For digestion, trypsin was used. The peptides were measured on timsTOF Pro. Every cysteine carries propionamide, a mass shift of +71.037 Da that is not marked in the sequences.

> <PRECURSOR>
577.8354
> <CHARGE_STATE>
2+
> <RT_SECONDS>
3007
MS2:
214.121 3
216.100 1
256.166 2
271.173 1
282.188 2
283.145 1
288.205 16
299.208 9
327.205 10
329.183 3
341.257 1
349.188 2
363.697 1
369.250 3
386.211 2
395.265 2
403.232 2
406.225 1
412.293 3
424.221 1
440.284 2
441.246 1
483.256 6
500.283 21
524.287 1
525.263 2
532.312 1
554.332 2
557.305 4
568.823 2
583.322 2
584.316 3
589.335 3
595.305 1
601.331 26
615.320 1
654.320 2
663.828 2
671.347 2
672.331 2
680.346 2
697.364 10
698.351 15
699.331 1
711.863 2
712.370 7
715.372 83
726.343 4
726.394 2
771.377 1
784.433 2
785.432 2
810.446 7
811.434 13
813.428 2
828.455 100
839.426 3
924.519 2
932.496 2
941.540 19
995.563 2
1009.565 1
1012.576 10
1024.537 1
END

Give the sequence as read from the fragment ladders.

The 2+ precursor ion, m/z 577.8354, has neutral mass 1153.656 Da.

y ladder as read from the C-terminus, with water plus a proton (19.018) as the base:
y2 288.205: +269.187 = perhaps L/I + R (order unknown)
y3 403.232: +115.027 = D
y4 500.283: +97.051 = P
y5 601.331: +101.048 = T
y6 715.372: +114.041 = N
y7 828.455: +113.083 = L/I
y8 941.540: +113.085 = L/I
y9 1012.576: +71.036 = A
Delta mass, final y ion to intact peptide (MH+): 142.09 = tentatively A + A

Series: b; read from: N-terminus; start: a proton (1.007):
b? 214.121: +213.114 = perhaps G + R, or N + V (order unknown)
b? 327.205: +113.084 = L/I
b? 440.284: +113.079 = L/I
b? 554.332: +114.048 = N

The steps fix [142.09]ALLNTPD[269.187], where a mass stands for residues that they leave open. L is written for L/I.

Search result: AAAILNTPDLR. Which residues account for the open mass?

The gap of 142.09 is AA, calculated 142.074.
The gap of 269.187 is LR, calculated 269.185.
Total: 1153.646 Da calculated, 1153.656 Da from the precursor.

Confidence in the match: 99%
Marked peaks:
288.205  y2
403.232  y3
500.283  y4
601.331  y5
715.372  y6
828.455  y7
941.540  y8
1012.576  y9
214.121  b3
327.205  b4
440.284  b5
554.332  b6
271.173  y2-NH3
483.256  y4-NH3
583.322  y5-H2O
697.364  y6-H2O
698.351  y6-NH3
349.188  y6-H2O 2+
810.446  y7-H2O
811.434  y7-NH3
406.225  y7-NH3 2+
924.519  y8-NH3
995.563  y9-NH3
299.208  a4
412.293  a5
568.823  p-H2O 2+
256.166  internal-AAI
329.183  internal-LNT
369.250  internal-AAIL